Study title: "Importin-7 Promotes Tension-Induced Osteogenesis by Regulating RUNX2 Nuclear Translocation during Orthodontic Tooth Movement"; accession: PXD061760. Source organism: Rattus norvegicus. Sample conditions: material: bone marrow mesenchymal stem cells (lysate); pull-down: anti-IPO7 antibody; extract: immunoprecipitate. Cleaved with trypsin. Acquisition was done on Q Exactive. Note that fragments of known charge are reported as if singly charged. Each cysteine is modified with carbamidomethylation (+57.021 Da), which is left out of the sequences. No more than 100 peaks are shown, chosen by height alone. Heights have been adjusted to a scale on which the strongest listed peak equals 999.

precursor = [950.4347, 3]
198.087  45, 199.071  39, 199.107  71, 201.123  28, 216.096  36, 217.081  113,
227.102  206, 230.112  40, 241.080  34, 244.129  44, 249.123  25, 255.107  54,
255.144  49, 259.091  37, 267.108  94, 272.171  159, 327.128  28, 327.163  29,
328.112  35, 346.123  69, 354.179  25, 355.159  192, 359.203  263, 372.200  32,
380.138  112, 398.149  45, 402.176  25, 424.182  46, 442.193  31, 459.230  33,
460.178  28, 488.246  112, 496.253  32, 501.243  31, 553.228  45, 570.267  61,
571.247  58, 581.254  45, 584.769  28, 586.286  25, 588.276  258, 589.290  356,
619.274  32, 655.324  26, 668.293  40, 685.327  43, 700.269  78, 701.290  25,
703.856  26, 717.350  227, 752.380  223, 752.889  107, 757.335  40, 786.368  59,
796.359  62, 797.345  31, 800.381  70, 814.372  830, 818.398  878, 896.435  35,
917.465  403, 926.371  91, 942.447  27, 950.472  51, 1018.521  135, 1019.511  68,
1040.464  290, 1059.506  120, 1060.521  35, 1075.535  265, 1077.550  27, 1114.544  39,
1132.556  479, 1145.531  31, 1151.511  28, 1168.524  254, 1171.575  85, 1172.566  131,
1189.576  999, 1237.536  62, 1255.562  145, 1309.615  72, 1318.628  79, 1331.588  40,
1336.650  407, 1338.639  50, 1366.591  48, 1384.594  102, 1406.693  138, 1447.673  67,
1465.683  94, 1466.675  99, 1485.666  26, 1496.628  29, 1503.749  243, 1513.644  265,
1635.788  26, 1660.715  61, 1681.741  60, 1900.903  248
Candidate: KGWSEPEPEQSEEFGGGTVTQTESPR, probability 0.99
PTMs: none
Formula: C121H181N33O47
Theoretical neutral mass: 2848.2788 Da
Precursor error: +1.2 ppm
Bonds covered: 21 of 25
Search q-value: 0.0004
Neutral mass: 2848.282 Da
Peaks accounted for: 272.17 (y2), 359.20 (y3), 488.25 (y4), 589.29 (y5), 717.35 (y6), 818.40 (y7), 917.47 (y8), 1018.52 (y9), 1075.54 (y10), 1132.56 (y11), 1189.58 (y12), 1336.65 (y13), 1465.68 (y14), 372.20 (b3), 459.23 (b4), 588.28 (b5), 685.33 (b6), 814.37 (b7), 1040.46 (b9), 1168.52 (b10), 584.77 (b10 2+), 1255.56 (b11), 1384.59 (b12), 1513.64 (b13), 1660.72 (b14), 255.14 (y2-NH3), 800.38 (y7-H2O), 501.24 (y9-NH3 2+), 1114.54 (y11-H2O), 1171.58 (y12-H2O), 586.29 (y12-H2O 2+), 1318.63 (y13-H2O), 1447.67 (y14-H2O), 570.27 (b5-H2O), 571.25 (b5-NH3), 796.36 (b7-H2O), 797.35 (b7-NH3), 1237.54 (b11-H2O), 619.27 (b11-H2O 2+), 1366.59 (b12-H2O), 1496.63 (b13-NH3), 198.09 (internal-QS-H2O), 199.07 (internal-SE-H2O), 199.11 (internal-EP-CO), 201.12 (internal-TV), 216.10 (internal-QS), 217.08 (internal-SE), 227.10 (internal-EP), 230.11 (internal-TQ), 241.08 (internal-EE-H2O), 259.09 (internal-EE), 328.11 (internal-SEE-H2O), 346.12 (internal-SEE), 355.16 (internal-PEQ), 442.19 (internal-PEQS), 460.18 (internal-GWSE), 581.25 (internal-PEPEQ), 1466.68 (y14 13C)